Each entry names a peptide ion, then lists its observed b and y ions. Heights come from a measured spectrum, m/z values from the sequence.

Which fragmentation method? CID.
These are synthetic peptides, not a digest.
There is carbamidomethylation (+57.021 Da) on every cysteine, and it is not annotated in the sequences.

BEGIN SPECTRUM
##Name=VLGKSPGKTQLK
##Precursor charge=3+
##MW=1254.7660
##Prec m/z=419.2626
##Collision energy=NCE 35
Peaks
[213.160,6] b2
[386.240,6] y7^2+
[429.756,2] y8^2+
[489.303,1] y4
[522.314,100] y10^2+
[555.338,2] b11^2+
[578.856,25] y11^2+
[771.472,2] y7
[858.504,2] y8
END SPECTRUM

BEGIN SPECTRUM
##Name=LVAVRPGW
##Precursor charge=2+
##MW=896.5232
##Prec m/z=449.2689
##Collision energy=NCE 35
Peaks
[205.097,2] y1
[213.160,36] b2
[284.197,6] b3
[343.193,2] y6^2+
[359.171,7] y3
[383.265,5] b4
[392.727,1] y7^2+
[515.273,7] y4
[539.366,8] b5
[614.341,10] y5
[685.378,100] y6
[693.441,1] b7
[784.446,1] y7
END SPECTRUM

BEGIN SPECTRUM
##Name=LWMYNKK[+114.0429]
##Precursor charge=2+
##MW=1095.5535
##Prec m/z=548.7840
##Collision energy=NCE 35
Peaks
[261.156,7] y1
[300.171,66] b2
[333.682,3] y4^2+
[389.251,4] y2
[399.202,4] y5^2+
[418.710,3] b6^2+
[431.211,13] b3
[492.242,46] y6^2+
[503.294,14] y3
[594.274,6] b4
[666.357,46] y4
[708.317,3] b5
[797.397,100] y5
[836.412,3] b6
[983.477,2] y6
END SPECTRUM

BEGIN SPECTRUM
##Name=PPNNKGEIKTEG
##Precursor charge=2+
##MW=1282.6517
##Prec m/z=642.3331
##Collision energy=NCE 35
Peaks
[306.130,6] y3
[309.156,2] b3
[423.199,5] b4
[425.725,3] b8^2+
[434.225,13] y4
[489.772,99] b9^2+
[540.296,49] b10^2+
[545.280,9] y10^2+
[547.309,21] y5
[551.294,16] b5
[593.807,34] y11^2+
[604.817,100] b11^2+
[608.315,4] b6
[733.373,8] y7
[737.358,19] b7
[850.442,34] b8
[861.468,4] y8
[975.511,2] y9
[978.537,38] b9
[1079.584,1] b10
[1089.553,3] y10
[1186.606,3] y11
END SPECTRUM

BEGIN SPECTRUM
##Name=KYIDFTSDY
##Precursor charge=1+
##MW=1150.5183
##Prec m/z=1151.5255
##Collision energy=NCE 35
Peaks
[405.250,9] b3
[485.188,3] y4
[520.277,29] b4
[632.256,3] y5
[667.345,22] b5
[747.283,2] y6
[768.393,28] b6
[855.425,21] b7
[860.367,5] y7
[970.452,100] b8
[1023.431,4] y8
END SPECTRUM

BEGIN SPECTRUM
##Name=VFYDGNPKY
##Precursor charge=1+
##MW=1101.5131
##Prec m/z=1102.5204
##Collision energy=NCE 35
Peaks
[407.229,59] y3
[410.207,4] b3
[521.272,8] y4
[525.234,9] b4
[578.293,100] y5
[582.256,6] b5
[693.320,28] y6
[696.299,72] b6
[793.352,10] b7
[856.384,63] y7
[921.446,23] b8
[1003.452,12] y8
END SPECTRUM

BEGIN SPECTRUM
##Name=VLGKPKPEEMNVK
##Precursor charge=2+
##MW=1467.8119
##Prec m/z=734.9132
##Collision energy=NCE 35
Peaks
[213.160,1] b2
[246.181,2] y2
[270.181,1] b3
[360.224,1] y3
[360.742,1] b7^2+
[398.276,4] b4
[487.752,1] y8^2+
[489.785,2] b9^2+
[491.265,7] y4
[495.329,2] b5
[536.279,5] y9^2+
[555.305,2] b10^2+
[600.326,6] y10^2+
[612.326,6] b11^2+
[620.307,8] y5
[623.424,5] b6
[628.837,19] y11^2+
[661.860,12] b12^2+
[685.379,12] y12^2+
[720.477,3] b7
[749.350,2] y6
[846.403,22] y7
[849.519,6] b8
[974.498,3] y8
[978.562,8] b9
[1071.550,100] y9
[1109.602,3] b10
[1223.645,6] b11
[1256.667,4] y11
[1322.714,5] b12
END SPECTRUM

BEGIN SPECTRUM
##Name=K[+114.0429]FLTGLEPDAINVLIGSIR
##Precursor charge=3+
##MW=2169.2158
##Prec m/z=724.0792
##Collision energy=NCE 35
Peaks
[288.203,4] y2
[375.235,26] y3
[379.250,1] y7^2+
[390.214,3] b2
[432.257,100] y4
[436.272,3] y8^2+
[452.250,2] b7^2+
[492.814,2] y9^2+
[503.298,6] b3
[528.332,2] y10^2+
[545.341,67] y5
[558.290,1] b9^2+
[585.846,3] y11^2+
[593.809,18] b10^2+
[604.345,4] b4
[634.372,53] y12^2+
[650.351,30] b11^2+
[658.425,79] y6
[661.367,7] b5
[698.893,11] y13^2+
[707.372,20] b12^2+
[756.906,35] b13^2+
[757.493,66] y7
[774.451,20] b6
[783.946,1] y15^2+
[813.448,27] b14^2+
[834.470,4] y16^2+
[869.991,81] b15^2+
[871.536,64] y8
[891.012,2] y17^2+
[898.501,37] b16^2+
[903.493,52] b7
[942.017,7] b17^2+
[964.546,1] y18^2+
[984.620,8] y9
[998.559,1] b18^2+
[1000.546,2] b8
[1055.657,2] y10
[1115.573,2] b9
[1170.684,1] y11
[1186.610,6] b10
[1267.737,3] y12
[1299.694,4] b11
END SPECTRUM

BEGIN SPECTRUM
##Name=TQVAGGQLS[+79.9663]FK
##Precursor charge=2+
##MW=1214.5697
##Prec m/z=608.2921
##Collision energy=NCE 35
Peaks
[230.114,81] b2
[294.181,12] y2
[329.182,61] b3
[351.665,1] y5^2+
[380.175,2] y6^2+
[400.219,39] b4
[408.686,4] y7^2+
[444.205,6] y8^2+
[457.241,10] b5
[461.180,28] y3
[493.739,36] y9^2+
[514.262,57] b6
[557.768,9] y10^2+
[574.264,26] y4
[642.321,9] b7
[702.322,5] y5
[755.405,15] b8
[759.344,27] y6
[816.365,64] y7
[887.402,100] y8
[922.403,3] b9
[986.471,97] y9
[1069.471,7] b10
END SPECTRUM

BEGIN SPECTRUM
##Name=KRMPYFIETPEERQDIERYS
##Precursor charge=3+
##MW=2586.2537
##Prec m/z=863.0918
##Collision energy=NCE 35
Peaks
[269.113,2] y2
[285.203,4] b2
[412.218,2] b6^2+
[416.244,2] b3
[425.214,13] y3
[455.717,1] y7^2+
[468.760,1] b7^2+
[513.297,2] b4
[533.767,21] y8^2+
[554.257,4] y4
[583.805,3] b9^2+
[598.289,43] y9^2+
[632.331,2] b10^2+
[662.810,2] y10^2+
[667.341,61] y5
[676.360,2] b5
[711.336,8] y11^2+
[761.860,88] y12^2+
[782.368,8] y6
[823.428,6] b6
[826.382,4] y13^2+
[839.424,9] b13^2+
[882.924,2] y14^2+
[903.454,5] b14^2+
[910.427,10] y7
[936.512,6] b7
[956.458,5] y15^2+
[960.967,100] b15^2+
[1017.509,7] b16^2+
[1037.990,9] y16^2+
[1065.555,56] b8
[1066.528,23] y8
[1082.031,31] b17^2+
[1086.516,41] y17^2+
[1152.036,56] y18^2+
[1166.603,5] b9
[1195.570,3] y9
[1230.087,3] y19^2+
[1392.698,20] b11
[1521.741,7] b12
[1522.713,6] y12
END SPECTRUM

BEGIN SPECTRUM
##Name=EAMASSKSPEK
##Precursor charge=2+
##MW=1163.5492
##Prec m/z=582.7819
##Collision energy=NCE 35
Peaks
[201.087,20] b2
[332.127,20] b3
[373.208,40] y3
[403.165,20] b4
[417.222,20] y8^2+
[460.240,70] y4
[482.742,70] y9^2+
[490.197,10] b5
[518.261,50] y10^2+
[577.229,90] b6
[675.367,50] y6
[705.324,30] b7
[762.399,100] y7
[792.356,30] b8
[833.436,60] y8
[964.477,20] y9
END SPECTRUM